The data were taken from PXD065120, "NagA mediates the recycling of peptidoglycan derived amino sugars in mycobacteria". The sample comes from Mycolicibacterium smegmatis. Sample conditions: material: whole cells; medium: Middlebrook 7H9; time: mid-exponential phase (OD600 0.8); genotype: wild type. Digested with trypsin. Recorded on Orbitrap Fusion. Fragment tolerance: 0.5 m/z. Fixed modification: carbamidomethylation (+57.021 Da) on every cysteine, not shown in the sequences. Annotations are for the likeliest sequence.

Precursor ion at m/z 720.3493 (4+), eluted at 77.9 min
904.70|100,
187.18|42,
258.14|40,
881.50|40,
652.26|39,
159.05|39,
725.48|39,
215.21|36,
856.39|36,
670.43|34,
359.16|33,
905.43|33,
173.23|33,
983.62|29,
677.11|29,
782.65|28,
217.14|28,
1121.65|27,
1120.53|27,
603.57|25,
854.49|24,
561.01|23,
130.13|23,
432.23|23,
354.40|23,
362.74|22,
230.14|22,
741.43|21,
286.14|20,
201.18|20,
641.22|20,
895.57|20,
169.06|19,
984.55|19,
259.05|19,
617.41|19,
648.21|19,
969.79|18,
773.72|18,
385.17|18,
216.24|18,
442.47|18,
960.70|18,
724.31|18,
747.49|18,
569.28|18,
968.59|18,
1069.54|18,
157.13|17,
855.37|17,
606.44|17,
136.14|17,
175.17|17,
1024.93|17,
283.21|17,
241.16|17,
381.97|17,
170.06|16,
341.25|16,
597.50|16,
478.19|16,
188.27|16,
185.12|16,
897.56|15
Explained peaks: y1-H2O+ = 157.13, imm(W) = 159.05, y1+ = 175.17, a2+ = 230.14, b2+ = 258.14, b3-H2O+ = 341.25, b3+ = 359.16, y4+ = 432.23, y10++ = 561.01, y5+ = 569.28, y16+++ = 603.57, y11++ = 617.41, b6+ = 641.22, y6+ = 670.43, b7-H2O+ or y7-NH3+ = 724.31, y13++ = 725.48, y7+ = 741.43, y14++ = 782.65, y8+ = 854.49, y15++ = 856.39, y16-H2O++ = 895.57, y16++ = 904.70, y9+ = 983.62, y9+ 13C = 984.55, y10+ = 1120.53
Plausible peptides:
1) WATPANTAEEPFNTDIHELATHGLSR [near certain]
Mods: none
Chemical formula: C126H188N36O42
Error: -0.0 ppm
Bonds covered: 16 of 25
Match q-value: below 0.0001
Source protein: Ferredoxin-dependent glutamate synthase (MSMEG_5594, A0R3U1)
Protein positions: 129-154
Protein's organism: Mycolicibacterium smegmatis
Neutral mass: 2877.368 Da